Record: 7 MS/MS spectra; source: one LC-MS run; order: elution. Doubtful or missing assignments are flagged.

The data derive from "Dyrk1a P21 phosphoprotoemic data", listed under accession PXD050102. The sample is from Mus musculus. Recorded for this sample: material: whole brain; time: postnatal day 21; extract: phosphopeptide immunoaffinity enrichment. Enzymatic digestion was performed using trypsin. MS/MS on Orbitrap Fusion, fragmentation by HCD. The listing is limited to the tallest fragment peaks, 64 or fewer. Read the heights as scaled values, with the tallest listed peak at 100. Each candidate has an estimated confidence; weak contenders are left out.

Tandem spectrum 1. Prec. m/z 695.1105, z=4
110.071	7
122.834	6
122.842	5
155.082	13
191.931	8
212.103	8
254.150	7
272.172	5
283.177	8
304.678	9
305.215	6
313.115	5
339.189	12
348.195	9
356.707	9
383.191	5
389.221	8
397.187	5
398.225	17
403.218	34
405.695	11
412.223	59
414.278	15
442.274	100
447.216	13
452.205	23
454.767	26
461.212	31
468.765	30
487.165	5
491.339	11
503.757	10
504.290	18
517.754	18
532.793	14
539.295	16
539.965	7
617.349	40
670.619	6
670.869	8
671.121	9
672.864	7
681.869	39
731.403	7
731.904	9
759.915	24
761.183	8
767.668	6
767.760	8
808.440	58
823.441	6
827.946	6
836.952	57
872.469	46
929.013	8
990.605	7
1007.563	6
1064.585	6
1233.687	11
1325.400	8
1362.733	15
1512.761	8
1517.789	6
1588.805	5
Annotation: y2 +PR (272.172), y6 (990.605), y9 +GGE (1233.687), y9 2+ (617.349), y10 +E (1362.733), y10 2+ (681.869), y11 2+ +V (731.403), y12 2+ +G (759.915), y13 2+ +P (808.440), y13 3+ (539.295), y14 2+ +G (836.952), y15 2+ +A (872.469), y16 2+ +L (929.013), b1 +(tmtpro)-H (442.274), b4 2+ +PS(ph)S (397.187), b5 2+ +Q (461.212), b6 2+ +L (517.754), y10-H2O 2+ (672.864), y14-H2O 2+ (827.946), b3-H3PO4 2+ (304.678), b4-H3PO4 2+ (348.195), b5-H3PO4 (823.441), b5-H3PO4 2+ (412.223), b5-H2O 2+ (452.205), b6-H3PO4 2+ (468.765), b7-H3PO4 (1007.563), b8-H3PO4 (1064.585), b8-H3PO4 2+ (532.793), a1 (414.278), parent-H3PO4 4+ (670.619), int GP (155.082), int GPG (212.103), int PGV (254.150), int PGVE (383.191), imm. H (110.071), whole tag (305.215), parent-H3PO4 4+ isotope (670.869), parent-H3PO4 4+ 2nd isotope (671.121), y11 2+ isotope (731.904)
Best match: (tmtpro)-HPS(ph)SQLAGPGVEGGEGTQK(tmtpro)PR, 0.85; (tmtpro)-HPSS(ph)QLAGPGVEGGEGTQK(tmtpro)PR, 0.10
These differ only in where the modification sits.
Monoisotopic mass: 2776.4155 Da | Residues the ladder does not order: P2-S4, G13-E15, G16-K19, P20-R21

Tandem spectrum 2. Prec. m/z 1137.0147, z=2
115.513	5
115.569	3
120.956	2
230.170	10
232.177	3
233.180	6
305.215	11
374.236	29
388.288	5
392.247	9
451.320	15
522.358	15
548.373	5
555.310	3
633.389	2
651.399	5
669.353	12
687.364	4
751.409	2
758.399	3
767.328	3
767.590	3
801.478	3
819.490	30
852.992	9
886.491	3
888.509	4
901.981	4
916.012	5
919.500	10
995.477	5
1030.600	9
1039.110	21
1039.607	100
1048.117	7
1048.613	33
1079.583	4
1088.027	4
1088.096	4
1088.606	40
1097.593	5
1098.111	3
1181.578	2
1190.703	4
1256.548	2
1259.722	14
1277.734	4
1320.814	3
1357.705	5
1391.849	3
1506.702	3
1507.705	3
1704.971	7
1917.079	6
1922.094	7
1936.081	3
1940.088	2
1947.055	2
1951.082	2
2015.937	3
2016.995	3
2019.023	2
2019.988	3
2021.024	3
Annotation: y1 +K(tmtpro) (451.320), y2 +A (522.358), b1 +(tmtpro)-S (392.247), b2 +Y (555.310), b3 +N (669.353), b6 +PND (995.477), b8 +TC(cam) (1256.548), y4-H3PO4 (751.409), y6-H3PO4 (919.500), y11-H3PO4 (1506.702), parent-H3PO4 2+ (1088.027), whole tag (305.215), y11-H3PO4 isotope (1507.705)
Best match: (tmtpro)-SYNPNDTC(cam)PAS(ph)C(cam)AK(tmtpro), 0.90
Monoisotopic mass: 2272.0151 Da | Residues the ladder does not order: P4-D6, T7-C8, P9-C12

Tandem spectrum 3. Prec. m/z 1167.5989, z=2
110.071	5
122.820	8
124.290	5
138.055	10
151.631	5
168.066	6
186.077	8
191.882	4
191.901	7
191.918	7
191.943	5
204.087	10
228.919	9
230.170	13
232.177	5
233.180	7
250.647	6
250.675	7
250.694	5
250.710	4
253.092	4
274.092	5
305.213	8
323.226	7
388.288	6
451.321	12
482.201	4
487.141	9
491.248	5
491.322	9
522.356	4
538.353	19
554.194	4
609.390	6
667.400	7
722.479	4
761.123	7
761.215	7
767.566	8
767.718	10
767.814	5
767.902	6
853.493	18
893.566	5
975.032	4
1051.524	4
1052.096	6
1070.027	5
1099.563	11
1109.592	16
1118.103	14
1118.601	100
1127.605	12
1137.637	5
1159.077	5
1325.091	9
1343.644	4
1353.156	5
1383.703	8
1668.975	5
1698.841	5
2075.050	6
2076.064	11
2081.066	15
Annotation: y1 +K(tmtpro) (451.321), y2 +S (538.353), y3 +E (667.400), y5 +SV (853.493), y7 +MD (1099.563), y9 +ED (1343.644), b3-H3PO4 (893.566), b5-H3PO4 (1137.637), b7-H3PO4 (1383.703), b10-H3PO4 (1698.841), parent-H3PO4 2+ (1118.601), parent-NH3 2+ (1159.077), whole tag (305.213)
Best match: (tmtpro)-SK(tmtpro)S(ph)EDMDSVESK(tmtpro), 0.65; (tmtpro)-S(ph)K(tmtpro)SEDMDSVESK(tmtpro), 0.35
These differ only in where the modification sits.

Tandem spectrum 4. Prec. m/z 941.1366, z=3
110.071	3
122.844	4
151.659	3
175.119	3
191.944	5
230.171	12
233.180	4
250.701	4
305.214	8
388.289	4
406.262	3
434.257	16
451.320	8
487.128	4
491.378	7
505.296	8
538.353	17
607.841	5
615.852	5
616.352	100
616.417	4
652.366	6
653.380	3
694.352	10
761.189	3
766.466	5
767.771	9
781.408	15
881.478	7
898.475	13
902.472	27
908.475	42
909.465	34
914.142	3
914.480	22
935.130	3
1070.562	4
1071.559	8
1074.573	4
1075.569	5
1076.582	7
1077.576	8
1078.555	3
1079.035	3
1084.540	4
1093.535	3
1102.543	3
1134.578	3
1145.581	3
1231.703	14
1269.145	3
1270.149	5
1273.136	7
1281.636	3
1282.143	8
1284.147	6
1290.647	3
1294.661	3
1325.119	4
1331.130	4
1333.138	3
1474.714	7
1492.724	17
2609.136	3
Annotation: y1 +K(tmtpro) (451.320), y2 +S (538.353), y3 +D (653.380), y4 +L (766.466), y8 (1231.703), y8 2+ (616.352), b1 +(tmtpro)-E (434.257), b2 +A (505.296), b3 +F (652.366), b4 +E (781.408), b5 +Q (909.465), b7 +PQ (1134.578), y8-NH3 2+ (607.841), y18-H3PO4 2+ (1145.581), b11-H3PO4 (1492.724), b17-H3PO4 2+ (1093.535), a1 (406.262), parent-H3PO4 3+ (908.475), parent-H2O 3+ (935.130), int PPRDLD (694.352), whole tag (305.214)
Best match: (tmtpro)-EAFEQPQTSST(ph)PPRDLDSK(tmtpro), 0.55; (tmtpro)-EAFEQPQTS(ph)STPPRDLDSK(tmtpro), 0.20; (tmtpro)-EAFEQPQTSS(ph)TPPRDLDSK(tmtpro), 0.10; (tmtpro)-EAFEQPQT(ph)SSTPPRDLDSK(tmtpro), 0.10
These differ only in where the modification sits.

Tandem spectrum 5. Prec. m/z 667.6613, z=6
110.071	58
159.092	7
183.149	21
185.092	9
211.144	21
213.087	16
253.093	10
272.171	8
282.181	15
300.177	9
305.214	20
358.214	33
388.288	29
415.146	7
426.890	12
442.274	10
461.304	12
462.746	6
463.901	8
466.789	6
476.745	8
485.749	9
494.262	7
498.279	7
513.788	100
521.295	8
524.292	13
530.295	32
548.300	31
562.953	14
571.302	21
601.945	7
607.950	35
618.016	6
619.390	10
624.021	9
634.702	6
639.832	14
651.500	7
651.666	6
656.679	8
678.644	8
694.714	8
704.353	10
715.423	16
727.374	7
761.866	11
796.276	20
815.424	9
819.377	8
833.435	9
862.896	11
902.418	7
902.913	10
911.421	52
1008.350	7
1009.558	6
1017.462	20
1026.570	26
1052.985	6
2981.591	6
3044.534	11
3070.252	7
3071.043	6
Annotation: y2 +PR (272.171), y6 (715.423), y6 2+ (358.214), y9 +PVD (1026.570), y9 2+ (513.788), y10 2+ +D (571.302), y11 2+ +H (639.832), y11 3+ (426.890), y12 2+ +E (704.353), y13 2+ +D (761.866), y14 2+ +D (819.377), y15 2+ +S (862.896), y16 2+ +P (911.421), y16 3+ (607.950), y18 2+ +PD (1017.462), y18 3+ (678.644), y19 2+ +A (1052.985), b9 3+ (562.953), b12 3+ +PLA (656.679), b14 3+ +PD (727.374), y4-NH3 (498.279), y16-H2O 2+ (902.418), y16-NH3 2+ (902.913), b3-H3PO4 (548.300), b6-H3PO4 (833.435), b7-H3PO4 2+ (485.749), int PL-CO (183.149), int PS (185.092), int PL (211.144), int PD (213.087), int HD (253.093), int PLA (282.181), int DPSD (415.146), int PLAPD (494.262), int WK(tmtpro) (619.390), imm. H (110.071), imm. W (159.092), whole tag (305.214)
Best match: (tmtpro)-SSS(ph)PTSHWK(tmtpro)PLAPDPSDDEHDPVDSISRPR, 0.50; (tmtpro)-S(ph)SSPTSHWK(tmtpro)PLAPDPSDDEHDPVDSISRPR, 0.25; (tmtpro)-SS(ph)SPTSHWK(tmtpro)PLAPDPSDDEHDPVDSISRPR, 0.15
These differ only in where the modification sits.

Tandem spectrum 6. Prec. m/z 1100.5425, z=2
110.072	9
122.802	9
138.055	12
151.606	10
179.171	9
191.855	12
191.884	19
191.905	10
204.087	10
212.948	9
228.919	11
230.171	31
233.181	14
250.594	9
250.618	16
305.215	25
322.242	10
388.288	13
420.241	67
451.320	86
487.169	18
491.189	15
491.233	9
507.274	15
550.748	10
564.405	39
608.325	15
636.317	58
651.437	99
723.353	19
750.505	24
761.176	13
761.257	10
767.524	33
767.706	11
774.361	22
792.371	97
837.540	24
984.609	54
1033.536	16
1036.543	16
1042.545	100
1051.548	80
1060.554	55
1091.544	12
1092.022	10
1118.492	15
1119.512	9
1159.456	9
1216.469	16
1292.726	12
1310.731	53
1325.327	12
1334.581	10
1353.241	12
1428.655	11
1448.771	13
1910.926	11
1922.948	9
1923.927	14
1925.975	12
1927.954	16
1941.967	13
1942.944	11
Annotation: y1 +K(tmtpro) (451.320), y2 +L (564.405), y3 +S (651.437), y4 +V (750.505), y5 +S (837.540), y6 +F (984.609), y9 +PND (1310.731), b1 +(tmtpro)-D (420.241), b2 +S (507.274), b3 +E (636.317), b4 +S (723.353), b8 (1216.469), y9-H2O (1292.726), b5-H3PO4 (792.371), b8-H3PO4 (1118.492), a3 (608.325), parent-H3PO4 2+ (1051.548), parent-NH3 2+ (1092.022), whole tag (305.215)
Best match: (tmtpro)-DSESS(ph)PNDFSVSLK(tmtpro), 0.99
Monoisotopic mass: 2199.0594 Da | Residues the ladder does not order: P6-D8

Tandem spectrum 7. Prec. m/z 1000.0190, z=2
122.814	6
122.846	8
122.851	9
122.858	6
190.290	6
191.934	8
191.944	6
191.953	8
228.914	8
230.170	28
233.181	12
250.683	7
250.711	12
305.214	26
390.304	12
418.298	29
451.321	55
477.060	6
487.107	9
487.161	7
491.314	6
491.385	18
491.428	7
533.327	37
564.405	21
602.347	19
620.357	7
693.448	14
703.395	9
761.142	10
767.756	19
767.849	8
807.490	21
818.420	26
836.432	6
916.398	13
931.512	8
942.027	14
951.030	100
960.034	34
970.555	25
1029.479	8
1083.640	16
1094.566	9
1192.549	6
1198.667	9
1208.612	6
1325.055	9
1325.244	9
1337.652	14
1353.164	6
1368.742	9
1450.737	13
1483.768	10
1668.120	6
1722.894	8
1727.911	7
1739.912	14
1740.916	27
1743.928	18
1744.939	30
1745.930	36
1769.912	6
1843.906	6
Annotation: y1 +K(tmtpro) (451.321), y2 +L (564.405), y3 +E (693.448), y4 +N (807.490), y5 +Y (970.555), y6 +I (1083.640), y7 +D (1198.667), b1 +(tmtpro)-L (418.298), b2 +D (533.327), b3 +S (620.357), b5 +T(ph)D (916.398), b6 +I (1029.479), b7 +Y (1192.549), y9-H3PO4 (1368.742), y10-H3PO4 (1483.768), b3-H2O (602.347), b4-H3PO4 (703.395), b5-H3PO4 (818.420), b6-H3PO4 (931.512), b7-H3PO4 (1094.566), b8-H3PO4 (1208.612), b9-H3PO4 (1337.652), b10-H3PO4 (1450.737), a1 (390.304), parent-H3PO4 2+ (951.030), whole tag (305.214)
Best match: (tmtpro)-LDST(ph)DIYNELK(tmtpro), 0.80; (tmtpro)-LDS(ph)TDIYNELK(tmtpro), 0.20
These differ only in where the modification sits.